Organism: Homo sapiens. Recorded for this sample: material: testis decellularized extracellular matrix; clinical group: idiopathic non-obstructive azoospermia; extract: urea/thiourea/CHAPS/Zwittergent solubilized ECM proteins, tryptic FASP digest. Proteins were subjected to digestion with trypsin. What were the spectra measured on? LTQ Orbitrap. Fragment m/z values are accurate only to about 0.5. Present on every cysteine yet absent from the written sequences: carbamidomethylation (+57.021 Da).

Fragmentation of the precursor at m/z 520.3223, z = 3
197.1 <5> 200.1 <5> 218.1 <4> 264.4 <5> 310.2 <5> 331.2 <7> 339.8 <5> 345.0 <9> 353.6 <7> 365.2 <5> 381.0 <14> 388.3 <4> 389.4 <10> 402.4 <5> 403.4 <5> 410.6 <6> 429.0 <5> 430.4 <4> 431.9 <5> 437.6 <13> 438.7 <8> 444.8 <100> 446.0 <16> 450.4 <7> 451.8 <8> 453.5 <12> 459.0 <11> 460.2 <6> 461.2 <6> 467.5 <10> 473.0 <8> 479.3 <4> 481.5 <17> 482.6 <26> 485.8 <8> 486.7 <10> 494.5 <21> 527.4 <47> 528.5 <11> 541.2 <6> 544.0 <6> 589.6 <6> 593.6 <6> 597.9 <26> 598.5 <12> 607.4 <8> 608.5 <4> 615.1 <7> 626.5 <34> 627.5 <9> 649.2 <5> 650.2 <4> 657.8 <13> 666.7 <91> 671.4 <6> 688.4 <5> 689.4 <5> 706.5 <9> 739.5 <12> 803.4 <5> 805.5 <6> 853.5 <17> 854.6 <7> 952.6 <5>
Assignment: [Carbamyl]-AIHNKVNIVPVIAK, 80%
Measured neutral mass: 1557.945 Da
Fragment annotation: 218.1 y2 | 331.2 y3 | 345.0 b9^3+ or b6-18^2+ | 365.2 b3 | 430.4 y4 | 444.8 y12^3+ | 461.2 b4-18 | 467.5 b8^2+ | 479.3 b4 | 482.6 y13^3+ | 527.4 y5 | 528.5 y5 iso1 | 597.9 y11^2+ | 607.4 b5 | 626.5 y6 | 627.5 y6 iso1 | 666.7 y12^2+ | 671.4 b12^2+ | 688.4 b6-18 | 706.5 b6 | 739.5 y7 | 803.4 b7-17 | 853.5 y8 | 854.6 y8 iso1 | 952.6 y9